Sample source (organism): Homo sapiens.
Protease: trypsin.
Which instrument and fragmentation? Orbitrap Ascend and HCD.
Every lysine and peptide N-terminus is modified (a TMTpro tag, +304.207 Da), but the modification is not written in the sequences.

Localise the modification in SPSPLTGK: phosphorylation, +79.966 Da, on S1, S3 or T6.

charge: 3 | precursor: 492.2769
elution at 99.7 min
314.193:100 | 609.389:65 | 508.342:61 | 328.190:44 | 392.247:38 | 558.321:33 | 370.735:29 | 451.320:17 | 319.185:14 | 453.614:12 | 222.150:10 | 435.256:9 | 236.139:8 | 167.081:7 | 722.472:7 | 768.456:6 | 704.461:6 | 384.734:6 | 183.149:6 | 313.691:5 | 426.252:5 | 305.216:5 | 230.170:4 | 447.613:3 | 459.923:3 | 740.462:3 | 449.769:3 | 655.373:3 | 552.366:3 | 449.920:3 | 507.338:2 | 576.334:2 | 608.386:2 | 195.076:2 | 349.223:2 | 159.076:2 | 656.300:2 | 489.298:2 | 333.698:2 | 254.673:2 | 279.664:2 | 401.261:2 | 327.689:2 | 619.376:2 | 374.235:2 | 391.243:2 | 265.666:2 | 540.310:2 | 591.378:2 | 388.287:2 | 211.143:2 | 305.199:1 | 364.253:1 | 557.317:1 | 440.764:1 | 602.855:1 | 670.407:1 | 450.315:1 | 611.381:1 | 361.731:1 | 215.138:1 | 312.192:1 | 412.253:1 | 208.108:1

The observation of b1 at 392.247 and b2 at 489.298 is consistent with S3 and inconsistent with S1. y3 at 609.389, b3 at 656.300 and y4 at 722.472 will fit S3 but will not fit T6. Localized to S3: SPS[Phospho]PLTGK.

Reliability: high
Fragment ions: 451.320 (y1); 508.342 (y2); 254.673 (y2^2+); 609.389 (y3); 305.199 (y3^2+); 722.472 (y4); 392.247 (b1); 489.298 (b2); 656.300 (b3); 591.378 (y3-18); 704.461 (y4-18); 401.261 (y5-18^2+); 558.321 (b3-98); 655.373 (b4-98); 768.456 (b5-98); 364.253 (a1); 159.076 (int(TG)); 183.149 (int(PL-28)); 211.143 (int(PL)); 215.138 (int(LT)); 312.192 (int(PLT)); 305.216 (intact tag)